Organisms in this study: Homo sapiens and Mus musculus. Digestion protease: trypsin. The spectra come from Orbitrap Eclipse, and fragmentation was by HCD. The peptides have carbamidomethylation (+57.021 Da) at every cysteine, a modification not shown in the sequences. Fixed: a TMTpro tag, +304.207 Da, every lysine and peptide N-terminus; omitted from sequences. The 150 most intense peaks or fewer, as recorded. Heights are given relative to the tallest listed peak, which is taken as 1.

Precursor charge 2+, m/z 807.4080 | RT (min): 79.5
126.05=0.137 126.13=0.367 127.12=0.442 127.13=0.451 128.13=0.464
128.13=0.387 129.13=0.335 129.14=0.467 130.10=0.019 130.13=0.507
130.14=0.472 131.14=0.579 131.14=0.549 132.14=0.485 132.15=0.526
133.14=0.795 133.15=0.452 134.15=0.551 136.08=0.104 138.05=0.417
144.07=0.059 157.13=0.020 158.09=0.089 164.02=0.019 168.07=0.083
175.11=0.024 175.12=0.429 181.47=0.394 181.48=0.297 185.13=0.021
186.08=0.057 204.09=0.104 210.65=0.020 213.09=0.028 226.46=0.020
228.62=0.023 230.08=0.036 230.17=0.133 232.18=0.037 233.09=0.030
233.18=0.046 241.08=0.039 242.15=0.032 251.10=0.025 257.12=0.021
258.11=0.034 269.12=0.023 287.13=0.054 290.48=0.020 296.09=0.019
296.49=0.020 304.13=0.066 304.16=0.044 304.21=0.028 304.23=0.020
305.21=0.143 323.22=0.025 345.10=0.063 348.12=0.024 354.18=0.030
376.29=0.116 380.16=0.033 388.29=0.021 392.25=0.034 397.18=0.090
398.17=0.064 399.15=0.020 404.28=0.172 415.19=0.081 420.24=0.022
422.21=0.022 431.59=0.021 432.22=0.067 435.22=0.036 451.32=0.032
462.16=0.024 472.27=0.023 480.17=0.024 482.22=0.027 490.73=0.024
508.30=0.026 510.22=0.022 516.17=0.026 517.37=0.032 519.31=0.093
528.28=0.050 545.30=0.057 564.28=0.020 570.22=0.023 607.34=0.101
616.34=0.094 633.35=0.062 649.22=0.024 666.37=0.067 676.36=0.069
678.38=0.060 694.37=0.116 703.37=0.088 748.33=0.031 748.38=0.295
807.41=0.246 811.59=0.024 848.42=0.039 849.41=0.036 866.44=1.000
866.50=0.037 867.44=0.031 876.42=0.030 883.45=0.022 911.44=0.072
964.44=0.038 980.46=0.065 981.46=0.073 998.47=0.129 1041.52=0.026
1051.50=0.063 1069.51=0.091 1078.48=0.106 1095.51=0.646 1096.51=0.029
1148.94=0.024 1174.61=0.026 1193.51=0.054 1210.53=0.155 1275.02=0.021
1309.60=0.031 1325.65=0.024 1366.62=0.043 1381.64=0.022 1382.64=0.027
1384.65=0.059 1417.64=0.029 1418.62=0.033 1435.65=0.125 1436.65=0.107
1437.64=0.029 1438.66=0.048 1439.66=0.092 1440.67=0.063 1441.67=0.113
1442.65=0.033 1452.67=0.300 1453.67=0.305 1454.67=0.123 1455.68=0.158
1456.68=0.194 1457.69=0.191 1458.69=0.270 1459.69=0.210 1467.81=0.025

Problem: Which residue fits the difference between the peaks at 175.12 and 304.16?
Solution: Taking the difference yields 129.04, in agreement with glutamate (E), residue mass 129.04.

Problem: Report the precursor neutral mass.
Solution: (m/z − 1.00728) × 2 = 1612.801 Da.

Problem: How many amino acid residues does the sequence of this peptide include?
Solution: 11 amino acid residues.

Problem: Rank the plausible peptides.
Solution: VDNDYSALQER
Conf.: 99%

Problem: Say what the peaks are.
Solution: 126.13: tag reporter, 127.12: tag reporter, 127.13: tag reporter, 128.13: tag reporter, 128.13: tag reporter, 129.13: tag reporter, 129.14: tag reporter, 130.13: tag reporter, 130.14: tag reporter, 131.14: tag reporter, 131.14: tag reporter, 132.14: tag reporter, 132.15: tag reporter, 133.14: tag reporter, 133.15: tag reporter, 134.15: tag reporter, 136.08: immonium Y, 157.13: int AL-CO, 158.09: y1-NH3, 175.12: y1, 185.13: int AL, 230.08: int DN, 233.09: int YS-H2O, 242.15: int LQ, 251.10: int YS, 258.11: int QE, 287.13: y2-NH3, 304.16: y2, 305.21: tag ion, 345.10: int DND, 376.29: a1, 404.28: b1, 415.19: y3-NH3, 432.22: y3, 435.22: int YSAL, 480.17: int NDYS, 519.31: b2, 528.28: y4-NH3, 545.30: y4, 616.34: y5, 633.35: b3, 703.37: y6, 748.38: b4, 807.41: prec(2+), 848.42: y7-H2O, 849.41: y7-NH3, 866.44: y7, 867.44: y7 isotope, 883.45: a5, 911.44: b5, 964.44: y8-NH3, 980.46: b6-H2O, 981.46: y8, 998.47: b6, 1041.52: a7, 1051.50: b7-H2O, 1069.51: b7, 1078.48: y9-NH3, 1095.51: y9, 1096.51: y9 isotope, 1193.51: y10-NH3, 1210.53: y10

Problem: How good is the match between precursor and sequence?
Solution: Calculated m/z: 807.4082; error: -0.2 ppm.

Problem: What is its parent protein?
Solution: Unconventional prefoldin RPB5 interactor (Uri1, Q3TLD5, Mus musculus), residues 52 to 62.

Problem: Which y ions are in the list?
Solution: y1, y2, y3, y4, y5, y6, y7, y8, y9 and y10.

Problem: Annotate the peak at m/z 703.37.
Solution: The peak at m/z 703.37 is assigned to y6, which represents the last 6 residues (SALQER), charge 1+.